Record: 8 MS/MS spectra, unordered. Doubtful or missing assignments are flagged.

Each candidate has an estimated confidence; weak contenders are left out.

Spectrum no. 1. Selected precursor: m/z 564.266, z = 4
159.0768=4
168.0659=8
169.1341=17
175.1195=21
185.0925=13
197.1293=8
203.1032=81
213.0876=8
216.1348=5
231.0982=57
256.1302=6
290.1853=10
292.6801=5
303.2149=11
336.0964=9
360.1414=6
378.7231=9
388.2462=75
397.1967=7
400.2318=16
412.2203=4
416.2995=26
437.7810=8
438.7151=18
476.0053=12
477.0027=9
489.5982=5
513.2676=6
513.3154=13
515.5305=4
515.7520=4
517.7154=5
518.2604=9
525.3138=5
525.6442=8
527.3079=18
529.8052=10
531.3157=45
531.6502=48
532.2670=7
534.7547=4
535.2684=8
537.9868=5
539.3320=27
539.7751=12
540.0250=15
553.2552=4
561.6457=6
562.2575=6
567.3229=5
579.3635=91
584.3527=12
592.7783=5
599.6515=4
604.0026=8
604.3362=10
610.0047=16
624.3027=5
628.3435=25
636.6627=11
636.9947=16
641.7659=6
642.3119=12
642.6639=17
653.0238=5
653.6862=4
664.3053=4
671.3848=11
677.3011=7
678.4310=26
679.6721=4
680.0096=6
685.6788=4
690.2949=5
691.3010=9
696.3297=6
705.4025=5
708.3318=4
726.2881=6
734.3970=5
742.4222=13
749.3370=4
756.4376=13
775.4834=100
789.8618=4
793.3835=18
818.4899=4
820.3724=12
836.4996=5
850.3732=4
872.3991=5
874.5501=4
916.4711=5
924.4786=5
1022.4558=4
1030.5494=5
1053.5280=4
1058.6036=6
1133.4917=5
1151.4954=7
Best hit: TEEDSKS[Phospho]IKS[Phospho]DVPVYLKR
Match confidence: fair
Runners-up: TEEDS[Phospho]KSIKS[Phospho]DVPVYLKR, speculative
Assigned peaks under the best match: internal-VP-CO (169.1341), y(1) (175.1195), internal-VP (197.1293), a(2) (203.1032), b(2)-H2O (213.0876), internal-SK (216.1348), b(2) (231.0982), y(4)++ (290.1853), y(2) (303.2149), b(3) (360.1414), y(6)++ (388.2462), y(3) (416.2995), y(7)++ (437.7810), y(9)-H3PO4++ (529.8052), prec-H3PO4++++ (539.7751), prec-H3PO4++++ M+1 (540.0250), y(4) (579.3635), b(11)-H3PO4++ (641.7659), y(5) (678.4310), b(6) (690.2949), b(12)-H3PO4++ (691.3010), y(6) (775.4834), b(8)-H3PO4 (872.3991), y(7) (874.5501), y(9)-H3PO4 (1058.6036)

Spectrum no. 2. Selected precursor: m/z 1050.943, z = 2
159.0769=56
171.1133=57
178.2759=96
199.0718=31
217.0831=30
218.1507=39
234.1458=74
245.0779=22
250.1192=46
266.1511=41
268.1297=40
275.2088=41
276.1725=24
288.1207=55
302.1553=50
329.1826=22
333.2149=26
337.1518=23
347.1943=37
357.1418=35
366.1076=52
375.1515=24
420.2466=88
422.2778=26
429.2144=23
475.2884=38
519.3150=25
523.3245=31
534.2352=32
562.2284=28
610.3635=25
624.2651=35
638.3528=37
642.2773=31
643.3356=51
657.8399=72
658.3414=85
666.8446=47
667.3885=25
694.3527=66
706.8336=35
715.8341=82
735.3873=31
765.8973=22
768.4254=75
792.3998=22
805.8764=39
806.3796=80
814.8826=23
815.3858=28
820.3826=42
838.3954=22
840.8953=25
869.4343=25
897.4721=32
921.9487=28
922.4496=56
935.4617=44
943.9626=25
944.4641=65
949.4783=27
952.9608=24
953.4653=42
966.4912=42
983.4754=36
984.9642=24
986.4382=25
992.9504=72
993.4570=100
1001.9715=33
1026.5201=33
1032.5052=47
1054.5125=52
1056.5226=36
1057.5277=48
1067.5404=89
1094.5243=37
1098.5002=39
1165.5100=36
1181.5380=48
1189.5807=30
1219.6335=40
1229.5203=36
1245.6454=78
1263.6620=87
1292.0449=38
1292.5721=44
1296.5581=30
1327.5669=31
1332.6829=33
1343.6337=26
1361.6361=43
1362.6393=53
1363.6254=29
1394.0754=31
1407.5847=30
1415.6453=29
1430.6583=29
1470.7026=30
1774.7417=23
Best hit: SAESPTS[Phospho]PVTS[Phospho]ETGSTFKK
Match confidence: firm
Runners-up: none
Chemical formula: C82H135N21O39P2
Monoisotopic mass: 2099.8701 Da
Cleavages seen: 12 of 18
Assigned peaks: b(2) (159.0769), y(2) (275.2088), b(3) (288.1207), b(4)-H2O (357.1418), internal-PTS[Phospho] (366.1076), b(4) (375.1515), y(3) (422.2778), y(4) (523.3245), internal-PTS[Phospho]PV (562.2284), y(5) (610.3635), b(7)-H3PO4 (642.2773), y(6) (667.3885), y(13)-H3PO4++ (715.8341), y(7) (768.4254), y(15)-H3PO4++ (814.8826), y(15)-H3PO4++ M+1 (815.3858), b(9)-H3PO4 (838.3954), y(8) (897.4721), y(9)-H3PO4 (966.4912), prec-H3PO4++ (1001.9715), y(10)-H3PO4 (1067.5404), y(10) (1165.5100), y(12)-H3PO4 (1263.6620), y(12)-H2O (1343.6337), y(12) (1361.6361), y(12) M+1 (1362.6393), y(12) M+2 (1363.6254), y(13)-H3PO4 (1430.6583)

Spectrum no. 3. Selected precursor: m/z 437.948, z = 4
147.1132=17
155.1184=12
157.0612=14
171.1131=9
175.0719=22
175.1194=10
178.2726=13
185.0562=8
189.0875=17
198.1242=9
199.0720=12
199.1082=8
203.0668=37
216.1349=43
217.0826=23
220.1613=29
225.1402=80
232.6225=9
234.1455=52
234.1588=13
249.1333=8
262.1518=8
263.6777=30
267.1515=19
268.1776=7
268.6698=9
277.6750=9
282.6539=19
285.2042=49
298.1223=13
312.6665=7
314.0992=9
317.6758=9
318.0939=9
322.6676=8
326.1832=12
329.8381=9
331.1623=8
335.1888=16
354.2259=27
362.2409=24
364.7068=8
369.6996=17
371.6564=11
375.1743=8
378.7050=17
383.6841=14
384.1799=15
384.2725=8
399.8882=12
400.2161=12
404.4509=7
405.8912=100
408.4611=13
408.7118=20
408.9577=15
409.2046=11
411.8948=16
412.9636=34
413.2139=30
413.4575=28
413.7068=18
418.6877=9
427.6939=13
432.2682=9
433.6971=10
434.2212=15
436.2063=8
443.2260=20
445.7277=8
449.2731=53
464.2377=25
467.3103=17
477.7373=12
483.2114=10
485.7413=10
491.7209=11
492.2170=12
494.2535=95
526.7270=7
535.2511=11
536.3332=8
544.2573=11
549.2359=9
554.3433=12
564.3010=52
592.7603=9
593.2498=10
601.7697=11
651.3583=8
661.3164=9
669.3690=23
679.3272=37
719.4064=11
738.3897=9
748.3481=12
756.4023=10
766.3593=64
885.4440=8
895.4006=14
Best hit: RKS[Phospho]LSDSESDDSKSK
Match confidence: good
Runners-up: none
Chemical formula: C65H114N21O33P
Monoisotopic mass: 1747.7626 Da
Cleavages seen: 11 of 14
Assigned peaks: y(1) (147.1132), internal-SD-CO (175.0719), internal-SD-H2O (185.0562), internal-SE-CO (189.0875), internal-SE-H2O (199.0720), internal-SD (203.0668), y(2)-H2O (216.1349), internal-SE (217.0826), y(4)++ (225.1402), y(2) (234.1455), b(4)-H3PO4++ (234.1588), b(2)-NH3 (268.1776), b(5)-H3PO4++ (277.6750), y(5)++ (282.6539), b(2) (285.2042), internal-SDD (318.0939), y(6)-H2O++ (331.1623), b(6)-H3PO4++ (335.1888), b(3)-H3PO4 (354.2259), y(3) (362.2409), b(6)-H2O++ (375.1743), b(7)-H3PO4++ (378.7050), y(7)++ (383.6841), b(6)++ (384.1799), prec-H3PO4++++ (413.4575), prec-H3PO4++++ M+1 (413.7068), b(7)-H2O++ (418.6877), b(7)++ (427.6939), prec-NH3++++ (433.6971), b(8)-H3PO4++ (443.2260), y(4) (449.2731), b(4)-H3PO4 (467.3103), b(8)-H2O++ (483.2114), y(9)++ (491.7209), b(8)++ (492.2170), b(9)-H2O++ (526.7270), b(10)-H3PO4++ (544.2573), y(10)++ (549.2359), b(5)-H3PO4 (554.3433), y(5) (564.3010), b(10)++ (593.2498), b(11)-H3PO4++ (601.7697), y(6)-H2O (661.3164), b(6)-H3PO4 (669.3690), y(6) (679.3272), y(7)-H2O (748.3481), b(7)-H3PO4 (756.4023), y(7) (766.3593), b(8)-H3PO4 (885.4440), y(8) (895.4006)

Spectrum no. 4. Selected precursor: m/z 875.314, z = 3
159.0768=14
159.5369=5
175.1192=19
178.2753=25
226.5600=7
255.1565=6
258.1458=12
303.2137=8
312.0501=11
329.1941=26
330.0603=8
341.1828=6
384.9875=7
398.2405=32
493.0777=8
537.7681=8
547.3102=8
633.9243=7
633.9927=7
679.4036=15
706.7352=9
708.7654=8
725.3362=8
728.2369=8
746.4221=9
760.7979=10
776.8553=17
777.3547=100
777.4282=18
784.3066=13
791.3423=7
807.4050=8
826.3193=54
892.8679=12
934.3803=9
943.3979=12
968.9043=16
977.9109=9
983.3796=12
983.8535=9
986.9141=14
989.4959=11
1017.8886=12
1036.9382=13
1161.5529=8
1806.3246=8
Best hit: unknown

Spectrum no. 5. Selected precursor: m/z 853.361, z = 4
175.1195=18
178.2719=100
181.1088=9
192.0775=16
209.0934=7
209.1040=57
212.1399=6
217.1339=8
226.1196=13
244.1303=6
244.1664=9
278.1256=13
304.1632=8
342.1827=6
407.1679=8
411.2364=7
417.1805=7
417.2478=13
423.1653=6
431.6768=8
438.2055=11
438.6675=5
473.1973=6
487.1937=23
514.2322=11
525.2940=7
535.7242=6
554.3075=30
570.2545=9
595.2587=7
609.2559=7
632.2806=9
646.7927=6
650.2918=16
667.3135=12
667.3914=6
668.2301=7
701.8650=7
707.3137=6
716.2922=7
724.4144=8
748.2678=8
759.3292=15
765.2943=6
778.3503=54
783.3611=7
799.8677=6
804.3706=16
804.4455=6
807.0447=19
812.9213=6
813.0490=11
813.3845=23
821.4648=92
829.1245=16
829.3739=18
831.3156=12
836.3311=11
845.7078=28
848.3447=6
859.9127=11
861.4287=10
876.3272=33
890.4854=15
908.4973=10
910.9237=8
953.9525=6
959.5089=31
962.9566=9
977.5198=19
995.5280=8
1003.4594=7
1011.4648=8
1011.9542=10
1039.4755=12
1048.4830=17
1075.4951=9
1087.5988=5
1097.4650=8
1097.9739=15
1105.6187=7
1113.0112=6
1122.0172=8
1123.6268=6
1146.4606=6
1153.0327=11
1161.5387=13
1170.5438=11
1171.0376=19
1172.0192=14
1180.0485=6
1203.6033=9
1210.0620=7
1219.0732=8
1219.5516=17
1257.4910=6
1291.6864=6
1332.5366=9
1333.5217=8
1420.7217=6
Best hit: AHS[Phospho]EKDQPPFGDSDDSVEADKSS[Phospho]PGIHLER
Match confidence: tentative
Runners-up: AHS[Phospho]EKDQPPFGDSDDSVEADKS[Phospho]SPGIHLER, speculative
Assigned peaks under the best match: y(1) (175.1195), a(2) (181.1088), b(2) (209.1040), internal-QP (226.1196), internal-KD (244.1303), b(3)-H3PO4 (278.1256), y(2) (304.1632), internal-PPF (342.1827), b(4)-H3PO4 (407.1679), y(7)++ (411.2364), internal-PFGD (417.1805), y(3) (417.2478), b(8)-H3PO4++ (438.2055), b(7)++ (438.6675), b(8)++ (487.1937), internal-PPFGD (514.2322), b(9)++ (535.7242), y(4) (554.3075), b(10)++ (609.2559), b(6)-H3PO4 (650.2918), y(5) (667.3914), y(6) (724.4144), b(6) (748.2678), b(7)-H3PO4 (778.3503), y(7)-NH3 (804.4455), y(7) (821.4648), y(23)+++ (845.7078), b(16)-H3PO4++ (848.3447), y(16)-H3PO4++ (861.4287), b(7) (876.3272), y(8)-H3PO4 (890.4854), y(9)-H3PO4 (977.5198), y(20)-H3PO4++ (1048.4830), y(9) (1075.4951), y(20)++ (1097.4650), y(20)++ M+1 (1097.9739), y(10)-H3PO4 (1105.6187), y(21)-H3PO4++ (1122.0172), y(22)-H3PO4++ (1170.5438), y(22)-H3PO4++ M+1 (1171.0376), y(10) (1203.6033), y(23)-H3PO4++ (1219.0732), b(11)-NH3 (1257.4910), y(12)-H3PO4 (1291.6864), y(13)-H3PO4 (1420.7217)

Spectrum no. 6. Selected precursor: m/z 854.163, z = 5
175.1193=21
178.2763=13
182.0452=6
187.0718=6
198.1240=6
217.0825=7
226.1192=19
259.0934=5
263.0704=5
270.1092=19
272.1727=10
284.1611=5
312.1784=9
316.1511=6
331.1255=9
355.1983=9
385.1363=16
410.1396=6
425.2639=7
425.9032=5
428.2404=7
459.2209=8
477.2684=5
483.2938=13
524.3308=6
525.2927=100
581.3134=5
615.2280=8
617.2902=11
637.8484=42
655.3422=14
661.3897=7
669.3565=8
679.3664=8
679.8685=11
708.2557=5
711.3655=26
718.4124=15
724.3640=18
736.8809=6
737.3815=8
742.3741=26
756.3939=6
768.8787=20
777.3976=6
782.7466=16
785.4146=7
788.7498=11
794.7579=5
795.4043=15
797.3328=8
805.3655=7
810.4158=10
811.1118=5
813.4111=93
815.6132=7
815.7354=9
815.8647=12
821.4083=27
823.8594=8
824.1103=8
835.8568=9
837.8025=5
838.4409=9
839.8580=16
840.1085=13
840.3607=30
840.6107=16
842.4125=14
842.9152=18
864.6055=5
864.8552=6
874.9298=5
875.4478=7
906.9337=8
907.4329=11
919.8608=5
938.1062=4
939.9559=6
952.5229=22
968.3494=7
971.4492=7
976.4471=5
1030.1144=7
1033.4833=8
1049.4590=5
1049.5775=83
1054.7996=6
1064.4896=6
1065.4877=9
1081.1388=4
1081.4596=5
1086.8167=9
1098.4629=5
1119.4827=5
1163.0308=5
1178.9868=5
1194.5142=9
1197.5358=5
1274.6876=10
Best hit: GSGEKPVSAPGDDTES[Phospho]LHS[Phospho]QGEEEFDM[Oxidation]PQPPHGHVLHR
Match confidence: fair
Runners-up: GSGEKPVSAPGDDT[Phospho]ESLHS[Phospho]QGEEEFDM[Oxidation]PQPPHGHVLHR, speculative; GSGEKPVSAPGDDT[Phospho]ES[Phospho]LHSQGEEEFDM[Oxidation]PQPPHGHVLHR, speculative
Assigned peaks under the best match: y(1) (175.1193), internal-GE (187.0718), internal-PQ-CO (198.1240), internal-DT (217.0825), internal-PQ (226.1192), internal-EE (259.0934), internal-DM[Oxidation] (263.0704), internal-PGD (270.1092), internal-PVS (284.1611), y(2) (312.1784), b(4) (331.1255), internal-EKP (355.1983), internal-PGDD (385.1363), internal-ES[Phospho]L (410.1396), y(3) (425.2639), y(7)++ (428.2404), b(5) (459.2209), y(4) (524.3308), y(9)++ (525.2927), internal-PGDDTE (615.2280), y(11)++ (637.8484), b(7) (655.3422), y(5) (661.3897), y(12)-CH4SO++ (679.3664), y(12)-CH4SO++ M+1 (679.8685), y(12)++ (711.3655), y(6) (718.4124), b(8)-H2O (724.3640), y(13)-CH4SO++ (736.8809), y(13)-CH4SO++ M+1 (737.3815), b(8) (742.3741), y(13)++ (768.8787), a(9) (785.4146), b(9)-H2O (795.4043), b(17)-H3PO4++ (805.3655), y(14)-CH4SO++ (810.4158), b(9) (813.4111), y(7)-NH3 (838.4409), y(14)++ (842.4125), y(14)++ M+1 (842.9152), y(15)-CH4SO++ (874.9298), y(15)++ (906.9337), y(15)++ M+1 (907.4329), y(8) (952.5229), y(16)++ (971.4492), y(9) (1049.5775), y(18)++ (1064.4896), b(12)-NH3 (1065.4877), y(20)-H3PO4++ (1163.0308), b(23)-H3PO4++ (1178.9868), b(13) (1197.5358), y(11) (1274.6876)

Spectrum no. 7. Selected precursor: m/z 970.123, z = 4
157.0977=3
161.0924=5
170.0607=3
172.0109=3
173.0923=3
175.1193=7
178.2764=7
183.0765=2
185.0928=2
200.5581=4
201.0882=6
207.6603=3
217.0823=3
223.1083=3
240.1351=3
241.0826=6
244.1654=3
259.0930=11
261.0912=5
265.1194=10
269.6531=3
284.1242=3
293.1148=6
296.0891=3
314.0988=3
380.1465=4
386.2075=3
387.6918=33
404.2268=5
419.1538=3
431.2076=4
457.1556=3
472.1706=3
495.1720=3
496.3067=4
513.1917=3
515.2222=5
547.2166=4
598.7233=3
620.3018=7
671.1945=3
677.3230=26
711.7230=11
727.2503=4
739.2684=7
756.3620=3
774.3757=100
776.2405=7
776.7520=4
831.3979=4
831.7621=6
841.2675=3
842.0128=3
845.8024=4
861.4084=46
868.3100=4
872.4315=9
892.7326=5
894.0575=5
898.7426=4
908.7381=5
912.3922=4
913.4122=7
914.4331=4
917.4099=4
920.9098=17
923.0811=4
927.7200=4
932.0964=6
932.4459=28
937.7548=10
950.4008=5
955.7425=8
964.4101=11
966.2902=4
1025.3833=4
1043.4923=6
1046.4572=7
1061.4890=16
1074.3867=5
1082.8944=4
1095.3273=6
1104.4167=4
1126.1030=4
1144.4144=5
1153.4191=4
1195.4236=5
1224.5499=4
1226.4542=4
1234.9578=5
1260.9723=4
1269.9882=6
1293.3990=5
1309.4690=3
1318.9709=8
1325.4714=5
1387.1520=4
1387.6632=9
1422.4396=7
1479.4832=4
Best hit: no reliable match

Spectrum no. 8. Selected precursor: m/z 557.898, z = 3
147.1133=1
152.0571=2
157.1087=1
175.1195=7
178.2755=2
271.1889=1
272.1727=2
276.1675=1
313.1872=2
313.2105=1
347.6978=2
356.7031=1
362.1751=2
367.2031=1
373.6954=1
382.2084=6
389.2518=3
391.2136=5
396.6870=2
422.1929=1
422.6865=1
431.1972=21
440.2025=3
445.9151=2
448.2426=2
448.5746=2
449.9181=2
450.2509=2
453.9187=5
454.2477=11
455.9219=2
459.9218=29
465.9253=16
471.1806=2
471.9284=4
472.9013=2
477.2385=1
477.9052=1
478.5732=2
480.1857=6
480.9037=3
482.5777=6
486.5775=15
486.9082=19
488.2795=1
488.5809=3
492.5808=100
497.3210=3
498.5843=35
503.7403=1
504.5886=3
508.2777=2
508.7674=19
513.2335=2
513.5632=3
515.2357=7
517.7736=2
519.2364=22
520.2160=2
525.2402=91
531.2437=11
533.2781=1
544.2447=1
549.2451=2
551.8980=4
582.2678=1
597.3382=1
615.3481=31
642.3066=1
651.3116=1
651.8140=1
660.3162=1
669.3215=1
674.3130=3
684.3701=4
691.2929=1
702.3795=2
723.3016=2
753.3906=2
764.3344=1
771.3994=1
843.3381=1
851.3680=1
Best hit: RRS[Phospho]SRS[Phospho]S[Phospho]PELTR
Match confidence: tentative
Runners-up: RRSS[Phospho]RS[Phospho]S[Phospho]PELTR, speculative; RRS[Phospho]S[Phospho]RSS[Phospho]PELTR, speculative
Assigned peaks under the best match: b(2)++ (157.1087), y(1) (175.1195), y(2) (276.1675), b(5)-H3PO4++ (313.1872), b(2) (313.2105), b(5)++ (362.1751), y(3) (389.2518), b(6)-H3PO4++ (396.6870), b(7)-H3PO4++ (480.1857), prec-H3PO4+++ (525.2402), prec-H2O+++ (551.8980), y(5)-H2O (597.3382), y(5) (615.3481), y(6)-H3PO4 (684.3701), y(6)-H2O (764.3344), y(7)-H3PO4 (851.3680)

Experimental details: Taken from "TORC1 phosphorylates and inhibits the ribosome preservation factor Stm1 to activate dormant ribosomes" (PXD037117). The study covers Saccharomyces cerevisiae and Homo sapiens. The instrument in this experiment was Orbitrap Fusion Lumos.